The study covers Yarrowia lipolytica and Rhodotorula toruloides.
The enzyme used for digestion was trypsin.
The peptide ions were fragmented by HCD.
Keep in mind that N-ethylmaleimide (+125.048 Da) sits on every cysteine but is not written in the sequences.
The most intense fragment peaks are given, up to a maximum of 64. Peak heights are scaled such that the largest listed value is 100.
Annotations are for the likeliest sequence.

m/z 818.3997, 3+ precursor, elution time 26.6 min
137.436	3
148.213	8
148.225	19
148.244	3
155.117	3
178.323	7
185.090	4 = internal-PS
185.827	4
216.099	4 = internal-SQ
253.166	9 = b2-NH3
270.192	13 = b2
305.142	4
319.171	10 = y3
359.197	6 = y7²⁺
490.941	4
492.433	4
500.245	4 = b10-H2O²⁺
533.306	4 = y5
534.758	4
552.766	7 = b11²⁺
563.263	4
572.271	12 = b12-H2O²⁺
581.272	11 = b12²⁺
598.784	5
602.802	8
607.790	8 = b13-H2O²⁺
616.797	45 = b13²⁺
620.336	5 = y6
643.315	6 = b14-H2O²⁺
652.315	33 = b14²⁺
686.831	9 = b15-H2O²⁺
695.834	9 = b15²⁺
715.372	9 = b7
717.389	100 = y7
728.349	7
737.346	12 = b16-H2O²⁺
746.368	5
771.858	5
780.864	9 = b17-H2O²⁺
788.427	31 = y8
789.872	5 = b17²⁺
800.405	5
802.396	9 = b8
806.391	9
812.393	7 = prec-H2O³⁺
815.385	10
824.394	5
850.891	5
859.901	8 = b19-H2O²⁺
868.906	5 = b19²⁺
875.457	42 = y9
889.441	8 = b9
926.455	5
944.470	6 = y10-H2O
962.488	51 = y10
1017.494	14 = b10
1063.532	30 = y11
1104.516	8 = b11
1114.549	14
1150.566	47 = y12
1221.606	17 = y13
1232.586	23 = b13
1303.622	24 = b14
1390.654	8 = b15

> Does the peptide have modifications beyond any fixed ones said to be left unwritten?
No.

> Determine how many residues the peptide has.
It contains 26 residues.

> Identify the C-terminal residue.
Arginine, R.

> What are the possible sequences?
  LRPSSSSSSQSGAASTSSAPSTLSGR	confident

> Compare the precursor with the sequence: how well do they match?
The expected m/z is 818.4003, making the error -0.7 ppm.